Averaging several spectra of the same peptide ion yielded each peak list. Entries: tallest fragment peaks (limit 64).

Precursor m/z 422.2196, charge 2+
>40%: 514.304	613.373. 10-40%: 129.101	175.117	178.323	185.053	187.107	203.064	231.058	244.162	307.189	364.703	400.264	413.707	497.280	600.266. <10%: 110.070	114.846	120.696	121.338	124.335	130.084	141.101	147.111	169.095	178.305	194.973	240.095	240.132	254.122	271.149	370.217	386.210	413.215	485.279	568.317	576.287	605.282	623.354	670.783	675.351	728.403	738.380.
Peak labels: 147.111 y_1; 244.162 y_2; 400.264 y_3; 514.304 y_4; 613.373 y_5; 307.189 y_5++; 728.403 y_6; 364.703 y_6++; 231.058 b_2; 600.266 b_5; 129.101 y_1-H2O; 130.084 y_1-NH3; 497.280 y_4-NH3; 203.064 a_2; 413.215 parent-H2O++; 413.707 parent-NH3++; 271.149 internal-NR; 370.217 internal-VNR
Shortlist:
  DDVNRPK | confident, 99%
Formula: C34H58N12O13
Calculated monoisotopic mass: 842.4246 Da
Bond coverage: 6 of 6
Source protein: CDP-diacylglycerol--serine O-phosphatidyltransferase PssA (pssA, P23830)
Protein's organism: Escherichia coli

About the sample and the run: Biological source: Escherichia coli. Fragmentation mode: HCD.